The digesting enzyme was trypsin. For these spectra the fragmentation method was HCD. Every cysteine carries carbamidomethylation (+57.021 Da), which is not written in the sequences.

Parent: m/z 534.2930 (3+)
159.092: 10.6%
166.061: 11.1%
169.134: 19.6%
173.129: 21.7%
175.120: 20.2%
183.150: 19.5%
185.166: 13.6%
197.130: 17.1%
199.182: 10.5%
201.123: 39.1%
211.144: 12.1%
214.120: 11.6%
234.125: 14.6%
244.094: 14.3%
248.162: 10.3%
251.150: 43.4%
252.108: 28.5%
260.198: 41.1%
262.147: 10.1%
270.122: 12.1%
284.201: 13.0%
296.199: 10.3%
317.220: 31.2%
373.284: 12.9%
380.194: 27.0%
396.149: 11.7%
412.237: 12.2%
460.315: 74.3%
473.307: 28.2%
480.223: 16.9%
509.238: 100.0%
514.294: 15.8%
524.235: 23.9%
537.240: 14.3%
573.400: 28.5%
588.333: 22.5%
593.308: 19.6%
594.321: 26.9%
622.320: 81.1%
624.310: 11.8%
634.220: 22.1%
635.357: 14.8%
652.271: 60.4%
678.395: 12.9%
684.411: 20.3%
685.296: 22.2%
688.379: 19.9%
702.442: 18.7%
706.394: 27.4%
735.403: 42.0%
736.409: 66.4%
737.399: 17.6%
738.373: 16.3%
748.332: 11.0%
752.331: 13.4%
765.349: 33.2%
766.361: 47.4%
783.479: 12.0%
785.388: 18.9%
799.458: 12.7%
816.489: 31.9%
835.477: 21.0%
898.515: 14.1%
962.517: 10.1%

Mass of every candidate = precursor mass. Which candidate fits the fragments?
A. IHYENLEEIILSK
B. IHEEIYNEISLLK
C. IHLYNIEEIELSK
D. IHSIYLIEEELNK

B: IHEEIYNEISLLK.

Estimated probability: 99%
Annotated peaks:
* 260.198 = y2+
* 373.284 = y3+
* 460.315 = y4+
* 573.400 = y5+
* 702.442 = y6+
* 816.489 = y7+
* 251.150 = b2+
* 380.194 = b3+
* 509.238 = b4+
* 622.320 = b5+
* 785.388 = b6+
* 799.458 = y7-NH3+
* 962.517 = y8-NH3+
Likely co-fragmented peptide: HNVGEDLVFDGVGLK/3 at m/z 533.61, with b2+ 252.108, y3+ 317.220, y5+ 473.307, b5+ 537.240, y6+ 588.333, b6+ 652.271, y7+ 735.403